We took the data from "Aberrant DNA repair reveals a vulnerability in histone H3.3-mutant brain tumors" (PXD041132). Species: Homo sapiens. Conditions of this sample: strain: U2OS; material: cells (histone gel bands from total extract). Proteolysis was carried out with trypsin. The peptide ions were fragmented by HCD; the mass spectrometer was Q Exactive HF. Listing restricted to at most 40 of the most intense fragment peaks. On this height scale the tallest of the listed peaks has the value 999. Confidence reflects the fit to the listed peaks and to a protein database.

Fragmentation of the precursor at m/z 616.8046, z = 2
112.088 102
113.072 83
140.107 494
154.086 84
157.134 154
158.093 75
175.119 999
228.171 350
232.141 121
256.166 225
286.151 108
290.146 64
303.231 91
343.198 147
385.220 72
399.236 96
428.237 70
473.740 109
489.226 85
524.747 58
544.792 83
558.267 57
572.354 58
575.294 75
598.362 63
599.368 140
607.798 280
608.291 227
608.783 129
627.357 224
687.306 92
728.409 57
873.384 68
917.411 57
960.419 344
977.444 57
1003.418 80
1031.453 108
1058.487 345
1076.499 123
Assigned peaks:
m/z 175.119: y1 +R
m/z 290.146: y2 +D
m/z 575.294: y4 +ER
m/z 977.444: y7 +SWE
m/z 489.226: y7++
m/z 524.747: y8++ +A
m/z 256.166: b2 +K[+56.0262]A
m/z 343.198: b3 +S
m/z 1058.487: b8
m/z 158.093: y1-NH3
m/z 428.237: y3-H2O
m/z 558.267: y4-NH3
m/z 687.306: y5-NH3
m/z 873.384: y6-NH3
m/z 960.419: y7-NH3
m/z 1031.453: y8-NH3
m/z 157.134: a1
m/z 228.171: a2
m/z 607.798: p-H2O++
m/z 608.291: p-NH3++
m/z 286.151: ER internal
m/z 112.088: imm(R-NH3)
Assignment: K[+56.0262]ASWEERDR
Certainty: 85%
Runners-up: [+56.0262]-KASWEERDR (prob. 5%)
Explained intensity: 65%; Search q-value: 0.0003; Protein: Small ribosomal subunit protein mS22 (MRPS22, P82650); Observed mass: 1231.595 Da